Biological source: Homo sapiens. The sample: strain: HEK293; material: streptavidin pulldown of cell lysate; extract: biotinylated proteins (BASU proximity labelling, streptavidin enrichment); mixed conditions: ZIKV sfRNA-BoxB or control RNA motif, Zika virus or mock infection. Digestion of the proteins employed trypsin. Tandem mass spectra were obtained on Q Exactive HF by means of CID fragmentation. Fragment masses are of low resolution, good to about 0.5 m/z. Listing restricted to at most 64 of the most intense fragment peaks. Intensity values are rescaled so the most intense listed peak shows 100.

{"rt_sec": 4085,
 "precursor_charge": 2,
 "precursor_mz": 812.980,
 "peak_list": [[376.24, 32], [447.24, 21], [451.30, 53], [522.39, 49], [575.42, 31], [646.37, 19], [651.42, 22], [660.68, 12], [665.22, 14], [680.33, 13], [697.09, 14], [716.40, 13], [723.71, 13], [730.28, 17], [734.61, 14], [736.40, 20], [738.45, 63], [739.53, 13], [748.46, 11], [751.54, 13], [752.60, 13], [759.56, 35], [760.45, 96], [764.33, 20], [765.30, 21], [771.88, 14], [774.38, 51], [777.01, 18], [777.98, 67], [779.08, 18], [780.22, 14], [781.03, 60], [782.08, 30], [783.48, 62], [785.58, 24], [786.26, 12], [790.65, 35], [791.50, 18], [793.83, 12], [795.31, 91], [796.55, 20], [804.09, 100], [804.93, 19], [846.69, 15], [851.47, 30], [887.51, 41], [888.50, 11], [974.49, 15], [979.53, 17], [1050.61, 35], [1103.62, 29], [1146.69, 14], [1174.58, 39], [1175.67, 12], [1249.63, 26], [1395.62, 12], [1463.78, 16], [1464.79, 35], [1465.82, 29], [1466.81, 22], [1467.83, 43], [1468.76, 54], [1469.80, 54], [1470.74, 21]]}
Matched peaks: y1 +K[TMTpro] 451.30, y2 +A 522.39, y3 +E 651.42, y4 +S 738.45, y5 +L 851.47, y6 +Q 979.53, y7 +A 1050.61, y9 +AQ 1249.63, b1 +[TMTpro]-A 376.24, b2 +A 447.24, b3 +Q 575.42, b4 +A 646.37, b5 +Q 774.38, b6 +L 887.51, b7 +S 974.49, b8 +E 1103.62, b9 +A 1174.58, precursor-H2O++ 804.09, y4 isotope 739.53, b6 isotope 888.50, b9 isotope 1175.67
Peptide: [TMTpro]-AAQAQLSEAK[TMTpro]
ID confidence: very strong, 99%
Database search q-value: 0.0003 | From protein: Intraflagellar transport protein 57 homolog (IFT57, Q9NWB7) | Residues: 320-329 | Protein's organism: Homo sapiens | Order not shown by the fragments: none